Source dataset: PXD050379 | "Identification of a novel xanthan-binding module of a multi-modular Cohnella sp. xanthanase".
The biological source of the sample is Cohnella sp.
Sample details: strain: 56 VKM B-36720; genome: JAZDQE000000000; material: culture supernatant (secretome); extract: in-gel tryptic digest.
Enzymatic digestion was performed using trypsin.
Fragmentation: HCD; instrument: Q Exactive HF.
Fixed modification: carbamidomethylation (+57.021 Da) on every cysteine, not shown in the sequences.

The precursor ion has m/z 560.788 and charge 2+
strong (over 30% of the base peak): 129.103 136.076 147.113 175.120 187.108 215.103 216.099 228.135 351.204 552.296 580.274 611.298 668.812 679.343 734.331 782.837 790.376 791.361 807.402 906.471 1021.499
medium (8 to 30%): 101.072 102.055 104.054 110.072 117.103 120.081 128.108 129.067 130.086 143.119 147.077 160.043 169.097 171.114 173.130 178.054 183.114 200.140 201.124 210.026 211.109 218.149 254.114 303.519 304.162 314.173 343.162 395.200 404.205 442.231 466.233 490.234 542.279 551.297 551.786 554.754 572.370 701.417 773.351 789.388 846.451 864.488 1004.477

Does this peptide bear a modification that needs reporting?
Nope.

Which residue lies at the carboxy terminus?
The residue is lysine (K).

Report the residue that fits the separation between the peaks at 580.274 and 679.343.
A gap of 99.069 fits valine (V), residue mass 99.068.

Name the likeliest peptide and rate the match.
VDVQVNDGFK
Estimated confidence: secure, 99%

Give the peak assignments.
immonium Q = 101.072 | immonium F = 120.081 | y1-18 = 129.103 | y1-17 = 130.086 | y1 = 147.113 | a2 = 187.108 | VQ-28 internal = 200.140 | b2 = 215.103 | VQ internal = 228.135 | b3 = 314.173 | DVQ internal = 343.162 | y3 = 351.204 | y7-18^2+ = 395.200 | y7^2+ = 404.205 | b4 = 442.231 | y4 = 466.233 | parent-18^2+ = 551.786 | y5 = 580.274 | y6 = 679.343 | y7-18 = 789.388 | y7-17 = 790.376 | y7 = 807.402 | y8 = 906.471 | y9-17 = 1004.477 | y9 = 1021.499

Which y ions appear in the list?
y1, y3, y4, y5, y6, y7, y8 and y9.

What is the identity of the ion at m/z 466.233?
m/z: 466.233 | Ion: y4 | Description: the last 4 residues (DGFK), charge 1+

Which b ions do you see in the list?
b2, b3 and b4.

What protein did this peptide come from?
Polyamine aminopropyltransferase (speE, A0ABT6TPU5, Cohnella hashimotonis), residues 131 to 140.